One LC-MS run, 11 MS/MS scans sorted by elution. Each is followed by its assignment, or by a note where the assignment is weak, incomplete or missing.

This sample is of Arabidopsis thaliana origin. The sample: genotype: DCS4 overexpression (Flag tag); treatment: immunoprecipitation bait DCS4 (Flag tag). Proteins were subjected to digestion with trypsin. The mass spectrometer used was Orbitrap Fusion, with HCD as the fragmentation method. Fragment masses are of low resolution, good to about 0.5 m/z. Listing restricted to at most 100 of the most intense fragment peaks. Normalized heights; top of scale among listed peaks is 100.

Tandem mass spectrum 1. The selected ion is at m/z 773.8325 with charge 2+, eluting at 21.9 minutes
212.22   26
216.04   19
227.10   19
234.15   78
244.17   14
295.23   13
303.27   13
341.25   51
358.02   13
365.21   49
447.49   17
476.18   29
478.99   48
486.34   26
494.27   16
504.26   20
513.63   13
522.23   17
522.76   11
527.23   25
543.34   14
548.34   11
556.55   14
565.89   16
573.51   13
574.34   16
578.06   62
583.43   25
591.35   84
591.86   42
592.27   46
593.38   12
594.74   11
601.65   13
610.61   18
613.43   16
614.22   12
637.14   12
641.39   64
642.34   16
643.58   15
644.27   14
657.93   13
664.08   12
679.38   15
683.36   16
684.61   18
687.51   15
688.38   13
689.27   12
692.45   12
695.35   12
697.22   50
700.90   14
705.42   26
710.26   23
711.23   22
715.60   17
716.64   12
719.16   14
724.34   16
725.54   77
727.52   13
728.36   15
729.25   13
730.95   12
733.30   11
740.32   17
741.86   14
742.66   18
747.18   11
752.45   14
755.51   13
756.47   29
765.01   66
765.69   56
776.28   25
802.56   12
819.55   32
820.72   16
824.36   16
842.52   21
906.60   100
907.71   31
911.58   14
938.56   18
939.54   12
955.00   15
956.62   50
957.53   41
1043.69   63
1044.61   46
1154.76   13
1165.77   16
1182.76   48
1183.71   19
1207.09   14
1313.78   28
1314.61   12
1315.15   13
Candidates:
* PGGEYHSNNPEMSK, very high
Mods: none | Calculated mass: 1545.6518 Da
Assignments: 212.22 [b3]; 234.15 [y2]; 341.25 [b4]; 365.21 [y3]; 478.99 [b9++]; 486.34 [b5-H2O]; 494.27 [y4]; 504.26 [b5]; 591.35 [y5]; 613.43 [a6]; 641.39 [b6]; 642.34 [b6 iso1]; 687.51 [y6-H2O]; 697.22 [y12++]; 705.42 [y6]; 725.54 [y13++]; 728.36 [b7]; 765.01 [parent-H2O++]; 819.55 [y7]; 820.72 [y7 iso1]; 842.52 [b8]; 906.60 [y8]; 907.71 [y8 iso1]; 938.56 [b9-H2O]; 956.62 [b9]; 1043.69 [y9]; 1044.61 [y9 iso1]; 1182.76 [b11]; 1183.71 [b11 iso1]; 1313.78 [b12]; 1314.61 [b12 iso1]

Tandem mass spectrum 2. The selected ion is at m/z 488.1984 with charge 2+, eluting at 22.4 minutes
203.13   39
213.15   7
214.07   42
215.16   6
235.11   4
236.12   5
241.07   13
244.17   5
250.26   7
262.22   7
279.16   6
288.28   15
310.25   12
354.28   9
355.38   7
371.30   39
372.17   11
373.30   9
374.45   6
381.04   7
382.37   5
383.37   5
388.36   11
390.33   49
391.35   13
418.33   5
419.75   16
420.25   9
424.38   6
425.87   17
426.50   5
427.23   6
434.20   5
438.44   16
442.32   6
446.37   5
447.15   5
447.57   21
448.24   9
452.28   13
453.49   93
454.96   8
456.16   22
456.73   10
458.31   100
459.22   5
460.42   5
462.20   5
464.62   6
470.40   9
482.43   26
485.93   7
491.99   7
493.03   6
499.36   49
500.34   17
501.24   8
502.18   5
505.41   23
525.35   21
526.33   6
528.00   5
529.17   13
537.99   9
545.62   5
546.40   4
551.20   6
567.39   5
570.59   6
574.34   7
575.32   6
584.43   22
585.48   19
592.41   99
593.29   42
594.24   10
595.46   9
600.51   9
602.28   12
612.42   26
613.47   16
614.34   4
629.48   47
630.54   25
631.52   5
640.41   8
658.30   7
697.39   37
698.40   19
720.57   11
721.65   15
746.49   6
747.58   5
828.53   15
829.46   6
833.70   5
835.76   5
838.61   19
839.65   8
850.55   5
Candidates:
* M(ox)MGDSGAYK, moderate
* MM(ox)GDSGAYK, very low
These differ only in where the modification sits.
Assignments (top candidate): 279.16 [b2]; 310.25 [y2]; 438.44 [y4]; 525.35 [y5]; 526.33 [y5 iso1]; 640.41 [y6]; 697.39 [y7]; 698.40 [y7 iso1]; 828.53 [y8]

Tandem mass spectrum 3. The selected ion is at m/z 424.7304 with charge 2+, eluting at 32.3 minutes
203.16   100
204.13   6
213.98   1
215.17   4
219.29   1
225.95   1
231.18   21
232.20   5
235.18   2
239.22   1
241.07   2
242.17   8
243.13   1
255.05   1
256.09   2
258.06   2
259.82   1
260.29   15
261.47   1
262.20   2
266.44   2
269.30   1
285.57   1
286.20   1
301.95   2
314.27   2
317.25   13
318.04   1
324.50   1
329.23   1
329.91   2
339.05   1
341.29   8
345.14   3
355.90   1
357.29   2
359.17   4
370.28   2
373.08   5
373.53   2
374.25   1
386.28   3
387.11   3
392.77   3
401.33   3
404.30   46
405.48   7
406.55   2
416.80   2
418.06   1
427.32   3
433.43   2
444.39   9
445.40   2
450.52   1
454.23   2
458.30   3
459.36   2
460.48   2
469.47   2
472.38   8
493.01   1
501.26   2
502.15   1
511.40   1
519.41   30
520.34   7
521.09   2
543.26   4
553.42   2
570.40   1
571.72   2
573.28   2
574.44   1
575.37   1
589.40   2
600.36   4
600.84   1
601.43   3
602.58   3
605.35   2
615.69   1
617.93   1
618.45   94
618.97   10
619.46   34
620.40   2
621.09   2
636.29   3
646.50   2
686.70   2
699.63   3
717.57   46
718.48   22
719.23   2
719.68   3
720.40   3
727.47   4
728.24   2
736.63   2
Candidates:
* MVVDSGLK, very high
Mods: none | Calculated mass: 847.4473 Da
Assignments: 203.16 [a2]; 231.18 [b2]; 242.17 [y2-H2O]; 260.29 [y2]; 317.25 [y3]; 386.28 [y4-H2O]; 404.30 [y4]; 405.48 [y4 iso1]; 427.32 [b4-H2O]; 519.41 [y5]; 520.34 [y5 iso1]; 618.45 [y6]; 717.57 [y7]; 718.48 [y7 iso1]

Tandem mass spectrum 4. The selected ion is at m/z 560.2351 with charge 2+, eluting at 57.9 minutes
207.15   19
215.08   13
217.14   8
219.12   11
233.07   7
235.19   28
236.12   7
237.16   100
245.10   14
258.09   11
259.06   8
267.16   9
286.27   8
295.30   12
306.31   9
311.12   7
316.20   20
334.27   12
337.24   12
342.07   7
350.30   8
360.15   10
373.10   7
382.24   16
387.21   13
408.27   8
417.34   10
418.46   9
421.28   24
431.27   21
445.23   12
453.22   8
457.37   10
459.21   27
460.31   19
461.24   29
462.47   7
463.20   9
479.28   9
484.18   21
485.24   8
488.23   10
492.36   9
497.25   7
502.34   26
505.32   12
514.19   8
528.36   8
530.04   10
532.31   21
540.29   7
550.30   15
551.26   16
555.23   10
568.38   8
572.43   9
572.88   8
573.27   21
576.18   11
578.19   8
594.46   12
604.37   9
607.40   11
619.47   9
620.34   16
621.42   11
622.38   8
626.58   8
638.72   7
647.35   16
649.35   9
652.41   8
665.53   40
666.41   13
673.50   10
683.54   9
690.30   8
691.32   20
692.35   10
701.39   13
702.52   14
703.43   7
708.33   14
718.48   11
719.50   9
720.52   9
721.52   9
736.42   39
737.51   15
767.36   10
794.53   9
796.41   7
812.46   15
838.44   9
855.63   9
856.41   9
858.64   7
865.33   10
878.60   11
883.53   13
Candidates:
* YAADEDAFFA, very high
Mods: none | Calculated mass: 1118.4557 Da
Assignments: 207.15 [a2]; 217.14 [b2-H2O]; 235.19 [b2]; 237.16 [y2]; 306.31 [b3]; 421.28 [b4]; 532.31 [b5-H2O]; 550.30 [b5]; 647.35 [b6-H2O]; 665.53 [b6]; 666.41 [b6 iso1]; 736.42 [b7]; 737.51 [b7 iso1]; 796.41 [y7-H2O]; 883.53 [b8]

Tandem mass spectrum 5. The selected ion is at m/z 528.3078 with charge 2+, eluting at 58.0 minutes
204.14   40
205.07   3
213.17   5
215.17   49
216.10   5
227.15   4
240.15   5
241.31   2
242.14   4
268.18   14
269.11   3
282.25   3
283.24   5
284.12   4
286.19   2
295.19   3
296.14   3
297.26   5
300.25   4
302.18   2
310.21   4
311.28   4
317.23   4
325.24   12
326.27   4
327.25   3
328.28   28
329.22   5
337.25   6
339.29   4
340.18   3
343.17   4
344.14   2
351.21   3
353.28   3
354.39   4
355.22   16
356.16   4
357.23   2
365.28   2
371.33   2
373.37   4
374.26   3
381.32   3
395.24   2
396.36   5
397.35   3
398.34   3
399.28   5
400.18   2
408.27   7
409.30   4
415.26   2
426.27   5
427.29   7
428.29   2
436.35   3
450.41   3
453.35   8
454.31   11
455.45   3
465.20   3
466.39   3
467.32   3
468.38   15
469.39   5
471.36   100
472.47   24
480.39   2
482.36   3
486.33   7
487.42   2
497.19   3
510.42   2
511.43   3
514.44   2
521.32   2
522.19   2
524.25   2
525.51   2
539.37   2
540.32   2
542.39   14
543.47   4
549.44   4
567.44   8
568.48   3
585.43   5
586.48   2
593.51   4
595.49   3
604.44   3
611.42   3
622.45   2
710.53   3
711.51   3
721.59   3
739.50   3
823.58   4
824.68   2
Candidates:
* TLLVSAPGLGQ, very high
Mods: none | Calculated mass: 1054.6023 Da
Assignments: 204.14 [y2]; 215.17 [b2]; 317.23 [y3]; 328.28 [b3]; 374.26 [y4]; 427.29 [b4]; 428.29 [b4 iso1]; 454.31 [y5-NH3]; 455.45 [y5-NH3 iso1]; 471.36 [y5]; 472.47 [y5 iso1]; 514.44 [b5]; 542.39 [y6]; 543.47 [y6 iso1]; 567.44 [b6-H2O]; 568.48 [b6-H2O iso1]; 585.43 [b6]; 586.48 [b6 iso1]; 739.50 [b8]

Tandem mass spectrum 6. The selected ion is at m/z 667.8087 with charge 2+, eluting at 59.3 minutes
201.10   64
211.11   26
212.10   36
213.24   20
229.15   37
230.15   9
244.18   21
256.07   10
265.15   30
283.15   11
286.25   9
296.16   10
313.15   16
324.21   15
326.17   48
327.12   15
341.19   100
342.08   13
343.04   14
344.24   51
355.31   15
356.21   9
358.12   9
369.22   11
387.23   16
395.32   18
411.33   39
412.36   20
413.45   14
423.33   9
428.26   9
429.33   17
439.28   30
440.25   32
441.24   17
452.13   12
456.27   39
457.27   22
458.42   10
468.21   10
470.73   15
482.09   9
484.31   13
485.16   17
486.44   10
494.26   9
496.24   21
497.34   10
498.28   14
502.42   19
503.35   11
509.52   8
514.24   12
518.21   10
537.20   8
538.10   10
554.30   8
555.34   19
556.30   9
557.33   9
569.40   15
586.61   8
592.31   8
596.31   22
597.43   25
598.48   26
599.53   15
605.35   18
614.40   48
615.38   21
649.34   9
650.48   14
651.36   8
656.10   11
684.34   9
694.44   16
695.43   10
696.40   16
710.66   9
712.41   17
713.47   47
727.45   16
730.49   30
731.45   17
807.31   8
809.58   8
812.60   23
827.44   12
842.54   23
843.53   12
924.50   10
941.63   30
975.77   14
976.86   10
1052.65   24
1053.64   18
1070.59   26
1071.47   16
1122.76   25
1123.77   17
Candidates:
* EVDIGTDPNEVF, very high
Mods: none | Calculated mass: 1333.6038 Da
Assignments: 201.10 [a2]; 211.11 [b2-H2O]; 229.15 [b2]; 265.15 [y2]; 326.17 [b3-H2O]; 344.24 [b3]; 429.33 [a4]; 439.28 [b4-H2O]; 496.24 [b5-H2O]; 514.24 [b5]; 597.43 [b6-H2O]; 605.35 [y5]; 712.41 [b7-H2O]; 730.49 [b7]; 731.45 [b7 iso1]; 809.58 [b8-H2O]; 827.44 [b8]; 924.50 [b9-NH3]; 941.63 [b9]; 1070.59 [b10]; 1071.47 [b10 iso1]

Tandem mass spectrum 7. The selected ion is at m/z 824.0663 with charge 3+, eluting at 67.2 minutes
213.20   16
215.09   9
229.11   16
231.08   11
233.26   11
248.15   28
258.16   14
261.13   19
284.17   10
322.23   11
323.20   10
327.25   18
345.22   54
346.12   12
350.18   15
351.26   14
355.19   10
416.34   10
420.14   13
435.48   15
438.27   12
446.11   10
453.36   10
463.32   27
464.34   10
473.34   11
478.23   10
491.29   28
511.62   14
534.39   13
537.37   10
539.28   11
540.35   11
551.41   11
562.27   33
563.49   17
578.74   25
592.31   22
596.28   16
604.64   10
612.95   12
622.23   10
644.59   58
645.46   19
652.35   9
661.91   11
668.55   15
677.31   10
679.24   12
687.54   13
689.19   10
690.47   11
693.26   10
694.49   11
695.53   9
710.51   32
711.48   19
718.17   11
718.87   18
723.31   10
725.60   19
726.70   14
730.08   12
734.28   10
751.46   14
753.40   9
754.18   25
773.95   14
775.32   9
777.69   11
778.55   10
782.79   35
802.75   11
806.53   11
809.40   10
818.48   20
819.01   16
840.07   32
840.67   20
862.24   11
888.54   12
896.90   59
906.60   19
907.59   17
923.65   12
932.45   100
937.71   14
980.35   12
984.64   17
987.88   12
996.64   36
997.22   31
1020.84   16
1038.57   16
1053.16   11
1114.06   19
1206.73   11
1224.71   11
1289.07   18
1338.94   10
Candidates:
* EGVSTAVSHGLWLNIPDYDAPTQ, very high
Mods: none | Calculated mass: 2469.1812 Da
Assignments: 248.15 [y2]; 258.16 [a3]; 327.25 [y3-H2O]; 345.22 [y3]; 416.34 [y4]; 463.32 [b10++]; 612.95 [b12++]; 644.59 [b7]; 645.46 [b7 iso1]; 694.49 [y6]; 782.79 [b15++]; 809.40 [y7]; 818.48 [parent-H2O+++]; 906.60 [y8]; 1038.57 [b11]; 1224.71 [b12]

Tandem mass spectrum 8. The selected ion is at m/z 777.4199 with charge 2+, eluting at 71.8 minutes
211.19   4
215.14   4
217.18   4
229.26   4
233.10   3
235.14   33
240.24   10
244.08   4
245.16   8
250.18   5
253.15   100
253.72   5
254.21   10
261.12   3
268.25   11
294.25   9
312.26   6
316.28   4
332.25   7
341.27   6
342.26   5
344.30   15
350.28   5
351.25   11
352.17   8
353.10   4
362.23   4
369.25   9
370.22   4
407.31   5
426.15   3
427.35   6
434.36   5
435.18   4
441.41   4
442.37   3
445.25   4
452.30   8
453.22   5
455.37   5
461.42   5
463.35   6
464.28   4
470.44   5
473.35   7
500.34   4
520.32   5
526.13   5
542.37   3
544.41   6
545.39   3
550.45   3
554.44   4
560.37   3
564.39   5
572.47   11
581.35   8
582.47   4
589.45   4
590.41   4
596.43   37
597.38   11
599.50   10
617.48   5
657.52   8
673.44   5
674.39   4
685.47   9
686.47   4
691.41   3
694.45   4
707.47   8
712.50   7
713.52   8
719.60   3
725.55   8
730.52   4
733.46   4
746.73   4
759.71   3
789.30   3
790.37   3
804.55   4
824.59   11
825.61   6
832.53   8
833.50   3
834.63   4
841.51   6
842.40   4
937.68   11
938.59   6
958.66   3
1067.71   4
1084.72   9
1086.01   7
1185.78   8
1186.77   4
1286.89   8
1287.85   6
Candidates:
* GPITTFIVEPFVPH, very high
Mods: none | Calculated mass: 1552.8290 Da
Assignments: 235.14 [y2-H2O]; 240.24 [a3]; 250.18 [b3-H2O]; 253.15 [y2]; 268.25 [b3]; 341.27 [a4]; 351.25 [b4-H2O]; 369.25 [b4]; 452.30 [b5-H2O]; 470.44 [b5]; 589.45 [a6]; 596.43 [y5]; 597.38 [y5 iso1]; 599.50 [b6-H2O]; 617.48 [b6]; 707.47 [y6-H2O]; 712.50 [b7-H2O]; 725.55 [y6]; 730.52 [b7]; 824.59 [y7]; 825.61 [y7 iso1]; 937.68 [y8]; 938.59 [y8 iso1]; 958.66 [b9]; 1084.72 [y9]; 1185.78 [y10]; 1186.77 [y10 iso1]; 1286.89 [y11]; 1287.85 [y11 iso1]

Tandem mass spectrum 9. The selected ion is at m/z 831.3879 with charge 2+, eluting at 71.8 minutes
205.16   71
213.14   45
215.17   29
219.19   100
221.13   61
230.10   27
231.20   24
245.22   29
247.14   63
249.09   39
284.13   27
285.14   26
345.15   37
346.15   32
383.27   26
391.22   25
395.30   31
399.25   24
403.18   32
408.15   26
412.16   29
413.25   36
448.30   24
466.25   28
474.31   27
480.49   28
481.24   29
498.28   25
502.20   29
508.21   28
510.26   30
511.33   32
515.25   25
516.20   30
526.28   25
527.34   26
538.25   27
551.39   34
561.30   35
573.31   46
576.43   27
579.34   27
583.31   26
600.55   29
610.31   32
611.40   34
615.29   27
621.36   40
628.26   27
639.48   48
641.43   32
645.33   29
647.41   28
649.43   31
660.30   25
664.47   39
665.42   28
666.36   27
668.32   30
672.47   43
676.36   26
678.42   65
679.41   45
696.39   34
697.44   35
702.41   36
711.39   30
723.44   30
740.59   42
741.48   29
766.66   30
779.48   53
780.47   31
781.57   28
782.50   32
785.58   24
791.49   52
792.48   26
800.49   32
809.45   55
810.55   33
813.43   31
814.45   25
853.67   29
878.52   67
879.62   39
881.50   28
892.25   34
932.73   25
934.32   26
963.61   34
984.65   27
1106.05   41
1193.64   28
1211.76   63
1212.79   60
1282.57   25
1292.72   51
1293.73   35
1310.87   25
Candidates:
* TFYGGLGIGDDDVFVS, very high
Mods: none | Calculated mass: 1660.7621 Da
Assignments: 205.16 [y2]; 221.13 [a2]; 249.09 [b2]; 412.16 [b3]; 498.28 [a5]; 508.21 [b5-H2O]; 526.28 [b5]; 621.36 [b6-H2O]; 639.48 [b6]; 678.42 [b7-H2O]; 696.39 [b7]; 809.45 [b8]; 810.55 [b8 iso1]; 1193.64 [y12]

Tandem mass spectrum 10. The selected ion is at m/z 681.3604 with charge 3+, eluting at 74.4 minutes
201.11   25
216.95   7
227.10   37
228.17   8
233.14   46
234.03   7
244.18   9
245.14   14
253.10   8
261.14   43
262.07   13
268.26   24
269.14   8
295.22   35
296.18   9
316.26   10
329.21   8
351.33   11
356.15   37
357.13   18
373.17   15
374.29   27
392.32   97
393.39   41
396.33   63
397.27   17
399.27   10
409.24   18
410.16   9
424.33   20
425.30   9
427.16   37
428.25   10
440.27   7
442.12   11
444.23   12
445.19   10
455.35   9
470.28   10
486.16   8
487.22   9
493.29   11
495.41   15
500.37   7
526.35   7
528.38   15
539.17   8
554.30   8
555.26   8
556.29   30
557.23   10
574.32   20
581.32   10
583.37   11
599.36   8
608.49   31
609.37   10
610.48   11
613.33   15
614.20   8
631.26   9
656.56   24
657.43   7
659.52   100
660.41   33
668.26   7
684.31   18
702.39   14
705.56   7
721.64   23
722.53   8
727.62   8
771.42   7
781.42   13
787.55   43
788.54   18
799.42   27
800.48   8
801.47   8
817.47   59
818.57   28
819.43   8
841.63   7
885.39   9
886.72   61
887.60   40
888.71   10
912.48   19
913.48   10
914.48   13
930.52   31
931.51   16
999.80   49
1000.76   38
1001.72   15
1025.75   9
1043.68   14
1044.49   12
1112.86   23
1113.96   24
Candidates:
* EDEAEGADILLVKPGLPYL, very high
Mods: none | Calculated mass: 2041.0619 Da
Assignments: 245.14 [b2]; 295.22 [y2]; 374.29 [b3]; 392.32 [y3]; 500.37 [y9++]; 556.29 [b5-H2O]; 574.32 [b5]; 613.33 [b6-H2O]; 614.20 [b6-H2O iso1]; 631.26 [b6]; 659.52 [y6]; 660.41 [y6 iso1]; 702.39 [b7]; 787.55 [y7]; 788.54 [y7 iso1]; 817.47 [b8]; 818.57 [b8 iso1]; 886.72 [y8]; 887.60 [y8 iso1]; 912.48 [b9-H2O]; 913.48 [b9-H2O iso1]; 930.52 [b9]; 931.51 [b9 iso1]; 999.80 [y9]; 1000.76 [y9 iso1]; 1043.68 [b10]; 1112.86 [y10]

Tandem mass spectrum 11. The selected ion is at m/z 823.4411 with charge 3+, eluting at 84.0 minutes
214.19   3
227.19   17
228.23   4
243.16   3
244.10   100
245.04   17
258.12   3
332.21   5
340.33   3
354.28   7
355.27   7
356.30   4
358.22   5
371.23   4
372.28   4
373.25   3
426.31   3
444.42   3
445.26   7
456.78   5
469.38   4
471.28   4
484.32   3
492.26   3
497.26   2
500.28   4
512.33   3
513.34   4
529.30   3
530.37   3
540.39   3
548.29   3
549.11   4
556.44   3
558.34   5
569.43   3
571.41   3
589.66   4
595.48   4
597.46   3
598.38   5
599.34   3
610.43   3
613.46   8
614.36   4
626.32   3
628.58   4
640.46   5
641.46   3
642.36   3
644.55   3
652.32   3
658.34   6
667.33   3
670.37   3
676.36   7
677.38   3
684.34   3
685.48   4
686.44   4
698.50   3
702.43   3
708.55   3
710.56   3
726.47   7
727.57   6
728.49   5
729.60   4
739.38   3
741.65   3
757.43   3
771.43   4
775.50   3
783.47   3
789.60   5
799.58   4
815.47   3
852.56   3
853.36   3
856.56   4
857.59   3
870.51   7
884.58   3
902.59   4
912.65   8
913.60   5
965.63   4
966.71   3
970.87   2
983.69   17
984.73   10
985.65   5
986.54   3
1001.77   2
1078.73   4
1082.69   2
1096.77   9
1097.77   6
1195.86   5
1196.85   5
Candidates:
* ILLESGLGEALVSSGLSDELLQPQ, very high
Mods: none | Calculated mass: 2467.3058 Da
Assignments: 227.19 [y2-NH3 or b2]; 244.10 [y2]; 340.33 [b3]; 372.28 [y3]; 469.38 [b4]; 556.44 [b5]; 595.48 [b6-H2O]; 613.46 [b6]; 614.36 [b6 iso1]; 708.55 [b7-H2O]; 726.47 [b7]; 912.65 [b9]; 913.60 [b9 iso1]; 965.63 [b10-H2O]; 966.71 [b10-H2O iso1]; 983.69 [b10]; 984.73 [b10 iso1]; 1078.73 [b11-H2O]; 1096.77 [b11]; 1097.77 [b11 iso1]; 1195.86 [b12]; 1196.85 [b12 iso1]